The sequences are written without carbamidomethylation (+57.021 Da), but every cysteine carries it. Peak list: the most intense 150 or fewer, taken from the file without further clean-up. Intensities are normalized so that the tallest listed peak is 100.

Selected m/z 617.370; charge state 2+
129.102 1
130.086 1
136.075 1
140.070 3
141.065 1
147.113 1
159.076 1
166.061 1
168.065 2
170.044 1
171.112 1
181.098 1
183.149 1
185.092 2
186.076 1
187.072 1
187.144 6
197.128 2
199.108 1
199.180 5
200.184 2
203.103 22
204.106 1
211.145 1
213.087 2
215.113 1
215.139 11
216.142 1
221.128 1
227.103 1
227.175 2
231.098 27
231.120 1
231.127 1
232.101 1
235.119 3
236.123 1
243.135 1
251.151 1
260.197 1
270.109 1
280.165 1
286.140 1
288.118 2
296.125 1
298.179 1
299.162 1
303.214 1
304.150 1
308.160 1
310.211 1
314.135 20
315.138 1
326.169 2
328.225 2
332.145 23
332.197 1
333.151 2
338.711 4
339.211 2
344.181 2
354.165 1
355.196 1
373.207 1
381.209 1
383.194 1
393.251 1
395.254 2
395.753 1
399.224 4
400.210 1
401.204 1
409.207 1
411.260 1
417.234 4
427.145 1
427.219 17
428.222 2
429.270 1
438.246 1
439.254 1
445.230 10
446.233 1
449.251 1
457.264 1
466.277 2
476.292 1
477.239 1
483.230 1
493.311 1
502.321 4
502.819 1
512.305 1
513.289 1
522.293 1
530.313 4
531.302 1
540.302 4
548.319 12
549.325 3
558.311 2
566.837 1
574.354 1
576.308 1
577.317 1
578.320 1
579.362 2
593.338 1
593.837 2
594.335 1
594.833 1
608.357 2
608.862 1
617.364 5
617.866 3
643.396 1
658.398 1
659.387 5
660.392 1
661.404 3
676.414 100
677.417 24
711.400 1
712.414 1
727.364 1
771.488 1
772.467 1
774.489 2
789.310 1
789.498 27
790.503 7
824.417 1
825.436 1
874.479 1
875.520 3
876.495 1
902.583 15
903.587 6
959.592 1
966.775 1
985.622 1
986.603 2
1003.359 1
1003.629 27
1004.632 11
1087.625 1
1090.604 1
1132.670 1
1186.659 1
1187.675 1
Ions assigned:
147.113: y1 +K
303.214: y2 +R
466.277: y3 +Y
579.362: y4 +L
676.414: y5 +P
338.711: y5++
789.498: y6 +L
395.254: y6++
902.583: y7 +L
1003.629: y8 +T
502.321: y8++
1132.670: y9 +E
566.837: y9++
231.098: b2 +TE
332.145: b3 +T
445.230: b4 +L
558.311: b5 +L
129.102: y1-H2O
130.086: y1-NH3
449.251: y3-NH3
659.387: y5-NH3
772.467: y6-NH3
985.622: y8-H2O
986.603: y8-NH3
493.311: y8-H2O++
213.087: b2-H2O
314.135: b3-H2O
427.219: b4-H2O
540.302: b5-H2O
203.103: a2
304.150: a3
417.234: a4
608.357: p-H2O++
617.364: p++
183.149: internal LP-CO
187.144: internal TL-CO
197.128: internal TL-H2O
199.180: internal LL-CO
211.145: internal LP
215.139: internal TL
227.175: internal LL
310.211: internal TLL-H2O
326.169: internal ETL-H2O
328.225: internal TLL
344.181: internal ETL
457.264: internal ETLL
136.075: imm(Y)
200.184: internal LL-CO isotope
204.106: a2 isotope
216.142: internal TL isotope
232.101: b2 isotope
315.138: b3-H2O isotope
333.151: b3 isotope
339.211: y5++ isotope
395.753: y6++ isotope
428.222: b4-H2O isotope
446.233: b4 isotope
502.819: y8++ isotope
608.862: p-H2O++ isotope
617.866: p++ isotope
660.392: y5-NH3 isotope
677.417: y5 isotope
790.503: y6 isotope
903.587: y7 isotope
1004.632: y8 isotope
Match: TETLLPLYRK
Reliability: 0.90
Mods: none
Elemental formula: C57H96N14O16
Matched intensity: 81%
Backbone bonds with an ion: 9 of 9
Taxon: Ramazzottius varieornatus
Observed mass: 1232.725 Da
Order taken from the database: none

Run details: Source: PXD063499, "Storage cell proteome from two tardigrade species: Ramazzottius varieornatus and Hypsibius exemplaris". Organisms in this study: Ramazzottius varieornatus and Hypsibius exemplaris. Conditions of this sample: material: storage cells; treatment: starved 48 h. For digestion, trypsin was used. The peptide ions were fragmented by HCD; the mass spectrometer was Orbitrap Exploris 480.